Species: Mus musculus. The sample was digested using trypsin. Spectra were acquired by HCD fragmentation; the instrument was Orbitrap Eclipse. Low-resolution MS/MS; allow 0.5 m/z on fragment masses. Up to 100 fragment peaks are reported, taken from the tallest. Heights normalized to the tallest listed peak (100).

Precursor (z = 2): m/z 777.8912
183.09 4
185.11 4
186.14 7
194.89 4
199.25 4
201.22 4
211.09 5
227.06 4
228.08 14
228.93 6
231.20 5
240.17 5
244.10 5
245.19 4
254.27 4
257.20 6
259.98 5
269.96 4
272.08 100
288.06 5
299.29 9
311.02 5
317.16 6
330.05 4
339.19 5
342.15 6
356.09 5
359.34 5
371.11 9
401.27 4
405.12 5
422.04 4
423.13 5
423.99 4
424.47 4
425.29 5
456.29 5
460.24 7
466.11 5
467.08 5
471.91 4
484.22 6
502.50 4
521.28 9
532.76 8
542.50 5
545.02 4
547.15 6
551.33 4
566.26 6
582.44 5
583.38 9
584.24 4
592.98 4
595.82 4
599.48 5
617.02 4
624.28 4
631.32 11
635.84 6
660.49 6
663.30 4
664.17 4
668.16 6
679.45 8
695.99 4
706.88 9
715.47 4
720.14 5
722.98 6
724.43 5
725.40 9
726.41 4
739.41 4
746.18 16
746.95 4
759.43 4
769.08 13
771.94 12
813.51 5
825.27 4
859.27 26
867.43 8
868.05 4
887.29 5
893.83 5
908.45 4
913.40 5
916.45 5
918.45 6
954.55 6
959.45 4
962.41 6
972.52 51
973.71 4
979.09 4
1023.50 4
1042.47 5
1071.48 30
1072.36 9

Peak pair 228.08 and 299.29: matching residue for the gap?
The step is 71.21; alanine (A) has residue mass 71.04 and matches it.

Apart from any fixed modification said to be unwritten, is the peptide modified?
No, none.

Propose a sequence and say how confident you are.
LNAGQVLLDEDDPR
Confidence: 99%

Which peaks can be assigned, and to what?
272.08 (y2), 972.52 (y8), 1071.48 (y9), 859.27 (y7), 746.18 (y6), 228.08 (b2), 769.08 (parent-H2O²⁺), 631.32 (y5), 1072.36 (y9+i), 299.29 (b3), 583.38 (b6), 566.26 (b6-NH3), 466.11 (b5-H2O), 356.09 (b4), 211.09 (b2-NH3), 456.29 (a5), 339.19 (b4-NH3), 973.71 (y8+i), 584.24 (b6+i)